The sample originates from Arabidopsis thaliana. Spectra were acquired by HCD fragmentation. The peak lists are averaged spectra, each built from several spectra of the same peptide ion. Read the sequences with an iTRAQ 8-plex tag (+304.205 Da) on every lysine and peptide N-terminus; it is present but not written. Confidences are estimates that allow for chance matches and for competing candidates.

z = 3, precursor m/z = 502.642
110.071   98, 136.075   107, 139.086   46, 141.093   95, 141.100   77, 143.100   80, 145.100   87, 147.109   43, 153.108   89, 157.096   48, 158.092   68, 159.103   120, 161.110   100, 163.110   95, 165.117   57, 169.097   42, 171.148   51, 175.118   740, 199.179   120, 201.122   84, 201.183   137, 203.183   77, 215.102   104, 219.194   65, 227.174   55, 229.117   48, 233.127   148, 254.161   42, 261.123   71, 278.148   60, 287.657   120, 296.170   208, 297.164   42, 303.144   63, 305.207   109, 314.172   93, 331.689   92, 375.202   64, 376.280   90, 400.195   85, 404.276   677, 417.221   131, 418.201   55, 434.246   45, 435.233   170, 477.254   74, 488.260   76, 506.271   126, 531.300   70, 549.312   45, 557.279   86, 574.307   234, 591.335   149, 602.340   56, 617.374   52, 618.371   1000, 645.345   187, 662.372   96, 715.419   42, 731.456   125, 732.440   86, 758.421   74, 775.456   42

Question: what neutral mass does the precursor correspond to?
Neutral mass: 1504.904 Da; formula: (m/z − 1.00728) × 3.

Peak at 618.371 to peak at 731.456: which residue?
The interval measures 113.085 and matches leucine or isoleucine (L/I), residue mass 113.084.

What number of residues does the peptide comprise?
10 residues.

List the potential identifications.
VVDLLAPYRR
ID confidence: confident

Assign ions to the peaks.
175.118 → y1+
591.335 → y4+
296.170 → y4++
662.372 → y5+
331.689 → y5++
775.456 → y6+
404.276 → b1+
618.371 → b3+
731.456 → b4+
158.092 → y1-NH3+
477.254 → y3-NH3+
574.307 → y4-NH3+
287.657 → y4-NH3++
645.345 → y5-NH3+
758.421 → y6-NH3+
376.280 → a1+
141.100 → int AP-CO
169.097 → int AP
199.179 → int LL-CO
201.122 → int DL-CO
215.102 → int VD
227.174 → int LL
229.117 → int DL
233.127 → int PY-CO
261.123 → int PY
417.221 → int PYR
488.260 → int APYR
136.075 → imm(Y)
305.207 → intact tag

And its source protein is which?
ATP synthase subunit beta, chloroplastic (atpB, P19366), residues 155 to 164.